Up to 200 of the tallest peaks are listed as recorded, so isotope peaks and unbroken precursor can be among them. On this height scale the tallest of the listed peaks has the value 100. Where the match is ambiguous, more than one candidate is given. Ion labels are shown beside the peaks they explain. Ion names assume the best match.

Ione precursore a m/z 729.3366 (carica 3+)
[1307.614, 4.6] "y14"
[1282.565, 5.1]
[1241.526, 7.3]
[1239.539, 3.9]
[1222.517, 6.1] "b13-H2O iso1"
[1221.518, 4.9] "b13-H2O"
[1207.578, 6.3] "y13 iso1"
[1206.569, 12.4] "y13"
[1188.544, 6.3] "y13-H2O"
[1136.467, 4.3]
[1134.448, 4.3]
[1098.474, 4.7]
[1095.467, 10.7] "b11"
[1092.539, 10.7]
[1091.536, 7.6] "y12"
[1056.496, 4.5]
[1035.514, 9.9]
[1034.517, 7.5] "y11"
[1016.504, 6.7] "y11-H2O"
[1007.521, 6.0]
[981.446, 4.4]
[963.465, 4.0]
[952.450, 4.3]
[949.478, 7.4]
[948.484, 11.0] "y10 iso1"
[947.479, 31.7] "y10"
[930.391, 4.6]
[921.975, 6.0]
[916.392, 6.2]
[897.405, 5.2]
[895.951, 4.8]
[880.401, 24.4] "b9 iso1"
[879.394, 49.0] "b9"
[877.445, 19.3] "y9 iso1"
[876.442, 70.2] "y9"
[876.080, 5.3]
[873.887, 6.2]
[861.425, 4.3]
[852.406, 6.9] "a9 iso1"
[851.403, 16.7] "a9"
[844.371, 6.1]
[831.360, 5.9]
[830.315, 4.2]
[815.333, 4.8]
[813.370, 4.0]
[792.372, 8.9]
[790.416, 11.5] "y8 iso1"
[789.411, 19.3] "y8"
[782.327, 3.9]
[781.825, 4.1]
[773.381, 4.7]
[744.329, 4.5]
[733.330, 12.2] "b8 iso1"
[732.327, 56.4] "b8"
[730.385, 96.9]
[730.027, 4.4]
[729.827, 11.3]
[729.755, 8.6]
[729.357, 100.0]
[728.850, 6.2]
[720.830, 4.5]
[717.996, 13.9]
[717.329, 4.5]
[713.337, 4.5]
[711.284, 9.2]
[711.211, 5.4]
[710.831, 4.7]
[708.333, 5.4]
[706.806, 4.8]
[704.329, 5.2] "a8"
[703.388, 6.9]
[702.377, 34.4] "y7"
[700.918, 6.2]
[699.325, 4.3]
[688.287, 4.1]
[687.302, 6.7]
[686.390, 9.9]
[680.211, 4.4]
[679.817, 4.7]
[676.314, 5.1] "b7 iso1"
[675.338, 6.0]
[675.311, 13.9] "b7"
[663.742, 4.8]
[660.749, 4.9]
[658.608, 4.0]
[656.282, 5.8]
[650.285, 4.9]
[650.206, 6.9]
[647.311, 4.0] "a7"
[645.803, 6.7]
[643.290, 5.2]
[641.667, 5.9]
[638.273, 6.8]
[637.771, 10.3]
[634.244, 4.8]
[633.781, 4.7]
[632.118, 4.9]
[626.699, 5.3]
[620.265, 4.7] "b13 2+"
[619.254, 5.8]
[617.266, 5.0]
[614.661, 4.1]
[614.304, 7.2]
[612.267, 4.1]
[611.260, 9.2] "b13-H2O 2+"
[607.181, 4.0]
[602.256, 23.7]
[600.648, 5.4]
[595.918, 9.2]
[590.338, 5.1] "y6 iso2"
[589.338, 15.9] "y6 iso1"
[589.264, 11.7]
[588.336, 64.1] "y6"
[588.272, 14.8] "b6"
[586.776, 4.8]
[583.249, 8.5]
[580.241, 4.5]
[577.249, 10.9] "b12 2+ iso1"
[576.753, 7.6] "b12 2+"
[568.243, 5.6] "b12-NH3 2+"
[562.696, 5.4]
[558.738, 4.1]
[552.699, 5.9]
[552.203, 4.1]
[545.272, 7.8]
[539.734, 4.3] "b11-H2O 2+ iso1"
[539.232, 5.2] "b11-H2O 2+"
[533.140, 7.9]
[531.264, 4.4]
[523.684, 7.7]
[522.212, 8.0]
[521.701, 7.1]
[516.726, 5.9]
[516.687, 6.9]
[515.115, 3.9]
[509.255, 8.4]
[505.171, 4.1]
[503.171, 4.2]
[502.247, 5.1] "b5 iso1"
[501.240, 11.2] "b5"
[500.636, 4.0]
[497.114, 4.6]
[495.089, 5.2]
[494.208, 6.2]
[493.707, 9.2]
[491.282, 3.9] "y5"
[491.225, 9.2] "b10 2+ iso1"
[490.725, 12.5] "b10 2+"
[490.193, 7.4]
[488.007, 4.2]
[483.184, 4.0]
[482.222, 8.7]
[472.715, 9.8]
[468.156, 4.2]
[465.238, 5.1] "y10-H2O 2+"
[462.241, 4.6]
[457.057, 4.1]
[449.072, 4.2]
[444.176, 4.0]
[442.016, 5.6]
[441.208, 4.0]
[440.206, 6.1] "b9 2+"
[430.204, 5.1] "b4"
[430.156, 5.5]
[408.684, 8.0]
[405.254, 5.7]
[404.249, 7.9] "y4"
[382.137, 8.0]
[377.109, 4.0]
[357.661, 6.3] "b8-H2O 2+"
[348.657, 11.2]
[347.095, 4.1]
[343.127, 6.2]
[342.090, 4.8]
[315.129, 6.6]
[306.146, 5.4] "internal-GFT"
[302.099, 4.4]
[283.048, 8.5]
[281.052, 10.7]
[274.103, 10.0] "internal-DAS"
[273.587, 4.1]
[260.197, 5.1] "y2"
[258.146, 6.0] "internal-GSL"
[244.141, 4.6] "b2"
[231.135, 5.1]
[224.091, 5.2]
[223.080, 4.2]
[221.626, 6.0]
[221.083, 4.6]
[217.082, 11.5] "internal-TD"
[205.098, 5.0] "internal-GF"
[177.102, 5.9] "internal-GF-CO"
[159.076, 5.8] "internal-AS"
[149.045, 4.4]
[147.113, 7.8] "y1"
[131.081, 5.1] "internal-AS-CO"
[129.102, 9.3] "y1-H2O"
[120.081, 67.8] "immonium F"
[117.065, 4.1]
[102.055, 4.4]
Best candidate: SRADASSGFTDGSASSNPSGSLK, 0.99
Formula: C87H140N28O38; Theoretical neutral mass: 2184.9883 Da; Backbone bonds with an ion: 19 of 22; From protein: Viking, isoform A (vkg, Q9VMV5); Protein positions: 1748-1770; Protein's organism: Drosophila melanogaster; Observed mass: 2184.988 Da; Residues whose order the peaks leave open: S1-R2, A3-D4, G20-S21

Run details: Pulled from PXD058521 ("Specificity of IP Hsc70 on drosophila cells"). Organism(s): Drosophila melanogaster. Proteins were proteolysed with trypsin. Setup: Q Exactive HF, HCD.